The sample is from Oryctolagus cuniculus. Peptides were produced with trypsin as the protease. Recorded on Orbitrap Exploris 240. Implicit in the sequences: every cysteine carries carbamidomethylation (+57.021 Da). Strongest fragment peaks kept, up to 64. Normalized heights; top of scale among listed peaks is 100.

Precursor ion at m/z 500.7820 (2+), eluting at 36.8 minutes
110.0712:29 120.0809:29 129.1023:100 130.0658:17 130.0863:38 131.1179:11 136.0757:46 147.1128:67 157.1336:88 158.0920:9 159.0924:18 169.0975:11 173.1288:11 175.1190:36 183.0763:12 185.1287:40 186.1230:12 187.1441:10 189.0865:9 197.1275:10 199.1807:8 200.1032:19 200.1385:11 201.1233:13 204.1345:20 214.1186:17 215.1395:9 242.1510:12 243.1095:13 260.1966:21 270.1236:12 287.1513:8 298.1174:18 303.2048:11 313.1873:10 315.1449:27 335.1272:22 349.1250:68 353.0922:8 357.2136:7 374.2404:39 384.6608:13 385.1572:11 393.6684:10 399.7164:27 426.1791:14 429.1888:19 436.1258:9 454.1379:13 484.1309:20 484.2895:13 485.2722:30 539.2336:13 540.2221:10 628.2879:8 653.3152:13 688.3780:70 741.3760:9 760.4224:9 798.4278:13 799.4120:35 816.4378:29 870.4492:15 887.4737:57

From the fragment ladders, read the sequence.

The neutral mass of the precursor (m/z 500.7820, 2+) is 999.549 Da.

y ladder as read from the C-terminus, with water plus a proton (19.018) as the base:
y1 147.1128: +128.0950 = K
y2 260.1966: +113.0838 = L/I
y3 374.2404: +114.0438 = N
y5 688.3780: +314.1376 = a gap that could be Q + W
y6 816.4378: +128.0598 = Q
y7 887.4737: +71.0359 = A
Last y ion to whole peptide (MH+): 113.08 = L/I

Start at 1.007 (a proton) and follow the b series from the N-terminus:
b2 185.1287: +184.1214 = a gap that could be A + L/I
b3 313.1873: +128.0586 = Q

What the steps support is LAQ<gap 314.1376>NLK; they leave the rest open. I and L are not distinguished.

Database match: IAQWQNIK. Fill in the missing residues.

314.1376 = WQ (calculated 314.138)
The peptide's calculated mass is 999.550 Da.

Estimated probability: 0.99
Peak labels: y1-H2O = 129.10, a2 = 157.13, y5 = 688.38, y1 = 147.11, y7 = 887.47, b2 = 185.13, y3 = 374.24, y1-NH3 = 130.09, y6-NH3 = 799.41, y4-NH3 = 485.27, y6 = 816.44, y2 = 260.20, WQN internal = 429.19, imm. W = 159.09, y7-NH3 = 870.45, y4-H2O = 484.29, b3 = 313.19, y3-NH3 = 357.21